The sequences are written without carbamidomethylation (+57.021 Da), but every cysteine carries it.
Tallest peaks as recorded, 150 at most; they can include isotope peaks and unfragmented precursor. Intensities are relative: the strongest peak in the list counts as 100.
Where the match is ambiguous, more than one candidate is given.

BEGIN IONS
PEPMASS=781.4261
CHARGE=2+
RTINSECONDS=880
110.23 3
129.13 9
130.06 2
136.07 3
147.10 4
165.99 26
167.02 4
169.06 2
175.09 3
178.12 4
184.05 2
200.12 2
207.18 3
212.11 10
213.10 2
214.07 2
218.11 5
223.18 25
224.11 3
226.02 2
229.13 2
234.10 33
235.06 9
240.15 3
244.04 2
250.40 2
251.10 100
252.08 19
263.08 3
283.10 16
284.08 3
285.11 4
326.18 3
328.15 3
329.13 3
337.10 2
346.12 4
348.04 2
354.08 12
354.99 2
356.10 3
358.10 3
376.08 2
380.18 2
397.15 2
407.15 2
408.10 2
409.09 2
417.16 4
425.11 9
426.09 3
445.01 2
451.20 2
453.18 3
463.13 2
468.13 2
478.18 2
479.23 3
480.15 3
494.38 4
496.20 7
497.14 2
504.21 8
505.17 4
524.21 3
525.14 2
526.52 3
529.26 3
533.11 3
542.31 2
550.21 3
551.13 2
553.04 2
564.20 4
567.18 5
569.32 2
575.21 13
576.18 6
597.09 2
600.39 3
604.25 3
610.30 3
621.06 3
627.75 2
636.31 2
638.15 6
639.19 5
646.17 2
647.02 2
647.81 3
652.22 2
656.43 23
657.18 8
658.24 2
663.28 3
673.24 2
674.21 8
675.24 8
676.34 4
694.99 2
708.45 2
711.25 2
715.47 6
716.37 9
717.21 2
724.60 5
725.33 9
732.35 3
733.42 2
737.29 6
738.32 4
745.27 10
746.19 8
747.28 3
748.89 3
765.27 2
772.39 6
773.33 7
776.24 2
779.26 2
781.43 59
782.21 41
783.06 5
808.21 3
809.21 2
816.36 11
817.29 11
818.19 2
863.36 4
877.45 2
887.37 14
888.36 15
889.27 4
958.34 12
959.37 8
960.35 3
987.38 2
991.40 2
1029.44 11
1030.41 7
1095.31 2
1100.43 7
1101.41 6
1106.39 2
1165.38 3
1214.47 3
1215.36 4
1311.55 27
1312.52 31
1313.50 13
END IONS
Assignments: b2 (251.10), y15 (1311.55), a2 (223.18), y15²⁺ (656.43), b10 (888.36), y10 (887.37), y6 (575.21), y11 (958.34), y9 (816.36), y12 (1029.44), y8 (745.27), y16²⁺ (725.33), b7 (675.24), b7-H2O or y7-NH3 (657.18), y11 M+1 (959.37), y7 (674.21), y5 (504.21), y13 (1100.43), y12 M+1 (1030.41), y13 M+1 (1101.41), y2 (218.11), y3 (346.12), y1 (147.10), y4 (417.16), b10 M+1 (889.27), b7 M+1 (676.34), b5 (533.11), b6 (604.25), y14 (1214.47), b4-NH3 (445.01), b3 (348.04), b11 (987.38)
First choice: LHPNAAAAAAVASAQAK 99%
PTMs: none
Precursor error: +0.3 ppm
Cleavages seen: 16 of 16
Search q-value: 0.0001
Taxon: Drosophila melanogaster
Order not fixed by the main ion series: none

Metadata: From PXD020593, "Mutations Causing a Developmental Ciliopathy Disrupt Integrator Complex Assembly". Species listed for the study: Drosophila melanogaster and Homo sapiens. Proteolysis: trypsin. Instrument for these spectra: Orbitrap Fusion. MS2 resolution: low (0.5 m/z tolerance).